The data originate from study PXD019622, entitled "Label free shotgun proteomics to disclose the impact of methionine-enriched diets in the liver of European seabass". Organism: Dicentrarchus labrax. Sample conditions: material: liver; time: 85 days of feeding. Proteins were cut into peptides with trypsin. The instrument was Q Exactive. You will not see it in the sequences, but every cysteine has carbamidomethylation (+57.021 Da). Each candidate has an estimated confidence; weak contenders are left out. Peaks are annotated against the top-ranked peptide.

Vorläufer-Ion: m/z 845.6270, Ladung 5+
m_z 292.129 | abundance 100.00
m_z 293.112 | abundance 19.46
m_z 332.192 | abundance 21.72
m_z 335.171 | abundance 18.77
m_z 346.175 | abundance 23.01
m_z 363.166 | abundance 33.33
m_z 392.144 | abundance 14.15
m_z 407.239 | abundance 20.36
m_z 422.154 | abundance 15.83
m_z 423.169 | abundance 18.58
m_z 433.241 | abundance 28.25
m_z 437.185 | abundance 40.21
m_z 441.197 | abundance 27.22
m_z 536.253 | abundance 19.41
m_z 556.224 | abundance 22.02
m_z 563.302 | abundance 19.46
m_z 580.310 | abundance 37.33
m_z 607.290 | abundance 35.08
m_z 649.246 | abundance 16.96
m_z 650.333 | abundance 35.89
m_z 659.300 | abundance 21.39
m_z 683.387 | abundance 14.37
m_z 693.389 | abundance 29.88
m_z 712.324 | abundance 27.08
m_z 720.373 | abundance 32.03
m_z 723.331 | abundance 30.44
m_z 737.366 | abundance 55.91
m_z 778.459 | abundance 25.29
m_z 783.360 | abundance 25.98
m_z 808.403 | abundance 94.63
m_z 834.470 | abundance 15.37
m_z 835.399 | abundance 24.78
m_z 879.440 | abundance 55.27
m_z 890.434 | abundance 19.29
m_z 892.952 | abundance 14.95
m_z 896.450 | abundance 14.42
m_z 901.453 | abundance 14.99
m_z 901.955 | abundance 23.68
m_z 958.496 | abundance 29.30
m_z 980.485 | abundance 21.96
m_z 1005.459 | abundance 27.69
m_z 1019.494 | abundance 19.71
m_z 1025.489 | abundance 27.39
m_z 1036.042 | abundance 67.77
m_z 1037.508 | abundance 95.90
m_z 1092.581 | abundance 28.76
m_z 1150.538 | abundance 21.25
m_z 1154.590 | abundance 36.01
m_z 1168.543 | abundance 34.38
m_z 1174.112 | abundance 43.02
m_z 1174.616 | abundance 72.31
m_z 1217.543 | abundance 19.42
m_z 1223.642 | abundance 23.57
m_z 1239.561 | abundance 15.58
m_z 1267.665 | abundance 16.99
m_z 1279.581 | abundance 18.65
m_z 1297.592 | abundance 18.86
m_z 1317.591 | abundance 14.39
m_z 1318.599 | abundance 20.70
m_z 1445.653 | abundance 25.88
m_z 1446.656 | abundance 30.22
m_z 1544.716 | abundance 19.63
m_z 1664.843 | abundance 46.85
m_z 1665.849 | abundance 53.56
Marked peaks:
b3: 292.13
y3: 332.19
a4: 335.17
b4: 363.17
internal-GVIH: 407.24
internal-YEE: 422.15
y4: 433.24
internal-DPDI: 441.20
y5: 580.31
y6: 693.39
y15^2: 901.45
y15^2 M+1: 901.96
y18^2: 1036.04
y19^2: 1092.58
y10: 1154.59
y20^2: 1174.11
y20^2 M+1: 1174.62
y21^2: 1223.64
b11: 1239.56
y11: 1267.67
b12-H2O: 1318.60
y14: 1664.84
y14 M+1: 1665.85
Candidate: AYGAYEELARDPDIDVVYIGVIHPYHLSTCLLFTNAK
Certainty: strong
Other possibilities: none close
Error: -1.2 ppm
Matched intensity: 41%
Backbone bonds with an ion: 15 of 36
Protein: Trans-1,2-dihydrobenzene-1,2-diol dehydrogenase (dhdh.2, A0A8P4K8B3)
Position in protein: 54-90
Order not shown by the fragments: A1-G3, Y5-D11, P12-V16, G20-I22, P24-H26, S28-L31, N35-K37
Probable second peptide in the scan: LCYVALDFEQEMGTAASSSSLEK, 3+, precursor 846.06. Ions: b3 437.19, b4 536.25, y5 563.30, b5 607.29, y6 650.33, b6 720.37, y7 737.37, y8 808.40, b7 835.40, y9 879.44, y10 980.49, y11 1037.51, y12 1168.54, y13 1297.59